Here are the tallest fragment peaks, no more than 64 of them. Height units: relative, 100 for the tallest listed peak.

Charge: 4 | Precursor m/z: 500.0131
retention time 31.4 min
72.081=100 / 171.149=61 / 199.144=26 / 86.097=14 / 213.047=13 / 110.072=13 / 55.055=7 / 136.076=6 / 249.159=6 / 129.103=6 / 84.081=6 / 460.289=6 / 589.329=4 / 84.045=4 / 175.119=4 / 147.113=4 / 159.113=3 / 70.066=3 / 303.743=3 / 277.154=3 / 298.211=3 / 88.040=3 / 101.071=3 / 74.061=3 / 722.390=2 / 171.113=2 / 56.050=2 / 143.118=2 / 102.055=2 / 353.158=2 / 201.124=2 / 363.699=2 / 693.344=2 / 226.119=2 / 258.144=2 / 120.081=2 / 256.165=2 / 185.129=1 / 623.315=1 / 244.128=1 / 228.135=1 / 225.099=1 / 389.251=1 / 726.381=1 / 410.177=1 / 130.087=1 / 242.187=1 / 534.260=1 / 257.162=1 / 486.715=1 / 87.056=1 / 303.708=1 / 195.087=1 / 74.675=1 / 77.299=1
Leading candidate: VVVVGASHGGHEAAHEALTR
Assignment confidence: 0.90
Monoisotopic mass: 1996.0239 Da
Precursor mass error: -0.3 ppm
Backbone bonds with an ion: 9 of 19
Measured neutral mass: 1996.023 Da
Residues the ladder does not order: G5-S7, H8-A14, L18-T19
Assigned peaks: 72.081 Imm-V | 171.149 a2 | 199.144 b2 | 86.097 Imm-L/I | 110.072 Imm-H | 460.289 y4 | 589.329 y5 | 84.045 Imm-E-18 | 175.119 y1 | 298.211 b3 | 74.061 Imm-T | 102.055 Imm-E | 353.158 internal GASH | 363.699 y6^2 | 693.344 y13^2 | 256.165 internal VVG | 185.129 internal AL | 228.135 internal VGA | 225.099 internal SH | 389.251 y3 | 726.381 y6 | 534.260 y16^3 | 195.087 internal HG

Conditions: The specimen is from Fructobacillus tropaeoli. Experimental condition: strain: CRL 2034; material: cell-free extract; medium: MRSf; time: 24 h growth; extract: size-exclusion chromatography selenium peak fraction, trypsin digest. The digesting enzyme was trypsin. MS2 spectra: HCD, acquired on Q Exactive HF.